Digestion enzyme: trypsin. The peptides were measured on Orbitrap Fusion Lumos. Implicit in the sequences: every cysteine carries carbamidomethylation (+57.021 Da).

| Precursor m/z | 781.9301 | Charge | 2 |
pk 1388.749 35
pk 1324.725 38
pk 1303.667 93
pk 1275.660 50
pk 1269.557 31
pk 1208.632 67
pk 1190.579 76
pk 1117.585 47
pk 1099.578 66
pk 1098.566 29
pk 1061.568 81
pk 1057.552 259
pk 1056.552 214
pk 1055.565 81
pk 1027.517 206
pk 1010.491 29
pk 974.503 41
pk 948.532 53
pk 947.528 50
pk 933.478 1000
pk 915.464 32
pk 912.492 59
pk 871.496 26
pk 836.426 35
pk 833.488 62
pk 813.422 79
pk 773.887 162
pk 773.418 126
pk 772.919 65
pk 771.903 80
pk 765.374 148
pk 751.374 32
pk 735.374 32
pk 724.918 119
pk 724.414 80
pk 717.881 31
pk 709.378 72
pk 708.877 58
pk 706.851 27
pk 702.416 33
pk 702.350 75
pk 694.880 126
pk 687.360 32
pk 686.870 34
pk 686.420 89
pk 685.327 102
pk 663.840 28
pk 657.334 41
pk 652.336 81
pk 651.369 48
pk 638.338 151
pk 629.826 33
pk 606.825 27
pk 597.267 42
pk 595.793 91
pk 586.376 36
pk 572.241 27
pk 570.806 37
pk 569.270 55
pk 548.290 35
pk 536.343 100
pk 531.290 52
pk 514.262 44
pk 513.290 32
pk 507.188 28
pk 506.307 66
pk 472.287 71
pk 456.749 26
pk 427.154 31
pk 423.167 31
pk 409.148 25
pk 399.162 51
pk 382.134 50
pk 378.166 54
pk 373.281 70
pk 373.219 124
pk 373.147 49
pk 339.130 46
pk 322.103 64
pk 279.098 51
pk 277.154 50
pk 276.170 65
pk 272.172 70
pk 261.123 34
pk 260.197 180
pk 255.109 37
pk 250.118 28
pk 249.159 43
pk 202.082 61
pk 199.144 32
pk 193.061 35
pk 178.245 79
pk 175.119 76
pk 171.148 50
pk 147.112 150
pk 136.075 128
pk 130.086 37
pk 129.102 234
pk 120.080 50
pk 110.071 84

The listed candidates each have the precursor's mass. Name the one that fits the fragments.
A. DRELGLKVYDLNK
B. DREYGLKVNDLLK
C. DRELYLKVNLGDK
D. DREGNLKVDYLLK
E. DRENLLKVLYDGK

The answer is D. How many b and y ions match? 5 for A, 9 for B, 5 for C, 18 for D and 3 for E.

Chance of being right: 99%
Fragment matches: {"y1": 147.112, "y2": 260.197, "y3": 373.281, "y4": 536.343, "y5": 651.369, "y12++": 724.414, "b5": 572.241, "b6": 685.327, "b7": 813.422, "b8": 912.492, "b8++": 456.749, "b9": 1027.517, "b9++": 514.262, "b10": 1190.579, "b10++": 595.793, "b11": 1303.667, "b11++": 652.336, "b12++": 708.877, "y1-H2O": 129.102, "y1-NH3": 130.086, "b2-NH3": 255.109, "b9-NH3": 1010.491, "a6": 657.334, "a11": 1275.660, "prec-H2O++": 772.919, "prec-NH3++": 773.418, "internal VDY": 378.166, "Y immonium": 136.075, "b12++ iso1": 709.378, "y12++ iso1": 724.918}